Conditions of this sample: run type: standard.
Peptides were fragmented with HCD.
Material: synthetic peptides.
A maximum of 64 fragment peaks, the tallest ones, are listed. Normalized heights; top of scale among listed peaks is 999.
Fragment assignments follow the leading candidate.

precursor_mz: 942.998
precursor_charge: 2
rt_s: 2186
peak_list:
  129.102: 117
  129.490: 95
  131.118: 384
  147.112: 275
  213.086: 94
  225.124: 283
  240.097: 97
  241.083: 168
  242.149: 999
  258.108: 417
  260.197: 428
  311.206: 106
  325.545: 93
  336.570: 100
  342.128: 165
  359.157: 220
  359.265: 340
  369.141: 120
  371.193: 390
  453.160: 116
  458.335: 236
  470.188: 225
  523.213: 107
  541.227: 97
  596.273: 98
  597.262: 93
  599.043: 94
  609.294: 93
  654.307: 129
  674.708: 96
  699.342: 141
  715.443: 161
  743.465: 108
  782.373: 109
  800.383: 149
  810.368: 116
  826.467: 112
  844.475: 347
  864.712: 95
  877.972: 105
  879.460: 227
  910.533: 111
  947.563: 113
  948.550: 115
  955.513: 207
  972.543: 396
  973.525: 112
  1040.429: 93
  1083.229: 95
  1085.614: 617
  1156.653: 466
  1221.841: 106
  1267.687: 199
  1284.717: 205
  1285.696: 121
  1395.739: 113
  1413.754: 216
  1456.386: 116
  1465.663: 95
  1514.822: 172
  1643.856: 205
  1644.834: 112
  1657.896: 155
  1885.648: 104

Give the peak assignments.
129.102 → y1-18
147.112 → y1
225.124 → b2-17
240.097 → internal QE-18
242.149 → b2
258.108 → internal QE
260.197 → y2
359.157 → internal QET
359.265 → y3
371.193 → b3
458.335 → y4
715.443 → y6
782.373 → b7-18
800.383 → b7
826.467 → y7-18
844.475 → y7
955.513 → y8-17
972.543 → y8
1085.614 → y9
1156.653 → y10
1267.687 → y11-17
1284.717 → y11
1395.739 → y12-18
1413.754 → y12
1514.822 → y13
1643.856 → y14

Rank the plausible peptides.
LQETEQALQEQEVVLK
Confidence in the match: 0.99
Also possible: none close

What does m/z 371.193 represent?
The ion b3 gives the peak at m/z 371.193; it corresponds to the first 3 residues (LQE), charge 1+.

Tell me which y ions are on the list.
y1, y2, y3, y4, y6, y7, y8, y9, y10, y11, y12, y13 and y14.